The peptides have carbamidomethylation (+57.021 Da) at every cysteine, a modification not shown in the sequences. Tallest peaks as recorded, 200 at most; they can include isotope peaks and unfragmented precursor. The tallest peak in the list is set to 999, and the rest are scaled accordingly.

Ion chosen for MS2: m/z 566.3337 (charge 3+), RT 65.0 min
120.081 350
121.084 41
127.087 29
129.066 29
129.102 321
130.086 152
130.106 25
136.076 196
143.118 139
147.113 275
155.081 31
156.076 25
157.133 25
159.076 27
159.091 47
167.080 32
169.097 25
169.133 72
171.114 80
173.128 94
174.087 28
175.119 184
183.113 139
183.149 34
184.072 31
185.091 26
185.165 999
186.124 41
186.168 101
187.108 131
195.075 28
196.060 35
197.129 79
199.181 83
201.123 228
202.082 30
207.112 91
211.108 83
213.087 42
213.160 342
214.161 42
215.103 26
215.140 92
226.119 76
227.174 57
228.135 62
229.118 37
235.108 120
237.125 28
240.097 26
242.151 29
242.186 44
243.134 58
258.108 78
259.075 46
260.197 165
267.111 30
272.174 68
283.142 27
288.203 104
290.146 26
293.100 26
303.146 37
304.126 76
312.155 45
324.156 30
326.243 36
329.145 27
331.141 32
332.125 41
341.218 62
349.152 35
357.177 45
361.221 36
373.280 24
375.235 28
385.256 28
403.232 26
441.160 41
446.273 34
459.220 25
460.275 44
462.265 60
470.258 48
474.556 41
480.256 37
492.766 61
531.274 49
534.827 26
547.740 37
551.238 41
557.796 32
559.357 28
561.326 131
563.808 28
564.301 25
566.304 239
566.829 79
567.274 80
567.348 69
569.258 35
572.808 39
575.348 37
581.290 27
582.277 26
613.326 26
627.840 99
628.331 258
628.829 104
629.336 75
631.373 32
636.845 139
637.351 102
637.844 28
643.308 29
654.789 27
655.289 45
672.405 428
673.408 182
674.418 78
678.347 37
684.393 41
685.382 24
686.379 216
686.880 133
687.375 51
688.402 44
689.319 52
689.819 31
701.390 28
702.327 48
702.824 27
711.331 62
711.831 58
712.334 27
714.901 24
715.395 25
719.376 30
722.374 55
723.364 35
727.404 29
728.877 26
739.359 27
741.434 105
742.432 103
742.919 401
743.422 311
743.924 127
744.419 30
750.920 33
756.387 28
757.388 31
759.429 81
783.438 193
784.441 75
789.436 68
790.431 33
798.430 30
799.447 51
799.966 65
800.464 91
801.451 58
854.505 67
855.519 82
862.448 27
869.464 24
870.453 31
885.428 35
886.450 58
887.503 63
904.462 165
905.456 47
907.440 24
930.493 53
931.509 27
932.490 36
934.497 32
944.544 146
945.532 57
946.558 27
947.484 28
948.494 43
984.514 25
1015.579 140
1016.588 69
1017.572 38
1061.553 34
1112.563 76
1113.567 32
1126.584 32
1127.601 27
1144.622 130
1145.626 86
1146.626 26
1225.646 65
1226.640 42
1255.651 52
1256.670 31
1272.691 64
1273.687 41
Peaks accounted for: 147.11 (y(1)); 260.20 (y(2)); 373.28 (y(3)); 631.37 (y(5)); 759.43 (y(6)); 944.54 (y(8)); 1015.58 (y(9)); 1144.62 (y(10)); 572.81 (y(10) 2+); 1272.69 (y(11)); 636.85 (y(11) 2+); 686.38 (y(12) 2+); 742.92 (y(13) 2+); 213.16 (b(2)); 326.24 (b(3)); 129.10 (y(1)-H2O); 130.09 (y(1)-NH3); 242.19 (y(2)-H2O); 563.81 (y(10)-H2O 2+); 564.30 (y(10)-NH3 2+); 1255.65 (y(11)-NH3); 627.84 (y(11)-H2O 2+); 628.33 (y(11)-NH3 2+); 185.17 (a(2)); 240.10 (EAG-H2O internal); 258.11 (EAG internal); 329.15 (QEA internal); 341.22 (LVQ internal); 357.18 (VQE internal); 470.26 (LVQE internal); 130.11 (y(1)-H2O M+1); 186.17 (a(2) M+1); 214.16 (b(2) M+1); 628.83 (y(11)-NH3 2+ M+1); 629.34 (y(11)-NH3 2+ M+2); 637.35 (y(11) 2+ M+1); 686.88 (y(12) 2+ M+1); 687.38 (y(12) 2+ M+2); 743.42 (y(13) 2+ M+1); 743.92 (y(13) 2+ M+2); 1016.59 (y(9) M+1); 1145.63 (y(10) M+1); 1146.63 (y(10) M+2); 1273.69 (y(11) M+1)
Candidate: VILVQEAGKQEELIK
Match confidence: 99%
Next best: none close
Precursor error: +1.3 ppm | Matched intensity: 39% | Bonds covered: 11 of 14 | From protein: Protein ECT2 (ECT2, Q9H8V3) | Residues: 53-67 | Organism: Homo sapiens | Measured neutral mass: 1695.979 Da

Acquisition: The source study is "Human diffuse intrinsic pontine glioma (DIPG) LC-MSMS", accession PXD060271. The sample is from Homo sapiens. Whole cell lysates pulled down with anti-Flag affinity gel; eluates run on SDS-PAGE, Coomassie-stained, all bands excised and in-gel digested; LC-MS/MS on Q Exactive HF; proteins searched against human UniProt at 1% FDR. Conditions of this sample: material: cells; extract: anti-Flag immunoprecipitation. Digestion protease: trypsin. Which instrument and fragmentation? Q Exactive HF and HCD.